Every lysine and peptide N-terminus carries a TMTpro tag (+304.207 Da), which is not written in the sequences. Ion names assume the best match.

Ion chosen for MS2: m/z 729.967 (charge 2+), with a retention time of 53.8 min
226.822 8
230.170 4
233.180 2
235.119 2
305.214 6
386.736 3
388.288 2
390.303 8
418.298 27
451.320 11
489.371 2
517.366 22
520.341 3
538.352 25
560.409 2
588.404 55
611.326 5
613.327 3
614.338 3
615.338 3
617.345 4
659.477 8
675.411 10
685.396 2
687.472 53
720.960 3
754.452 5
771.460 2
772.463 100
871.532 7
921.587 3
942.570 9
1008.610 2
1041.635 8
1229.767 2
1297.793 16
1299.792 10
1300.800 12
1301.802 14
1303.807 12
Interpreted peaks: internal-PH 235.119, cleaved tag 305.214, y4(2+) 386.736, a1 390.303, b1 418.298, y1 451.320, a2 489.371, b2 517.366, y2-H2O 520.341, y2 538.352, a3 560.409, b3 588.404, a4 659.477, y3 675.411, b4 687.472, precursor-H2O(2+) 720.960, y4-H2O 754.452, y4 772.463, y5 871.532, b6 921.587, y6 942.570, b7 1008.610, y7 1041.635
Proposed peptide: LVAVPHSK
Estimated confidence: 0.99
Other possibilities: none in contention
Modified residues: only the fixed ones | Elemental formula: C55[13C]14H117N13[15N]4O16 | Share of listed intensity explained: 78% | Bond coverage: 7 of 7 | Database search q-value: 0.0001

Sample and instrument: Protein cleavage by trypsin. The instrument used was Orbitrap Fusion Lumos.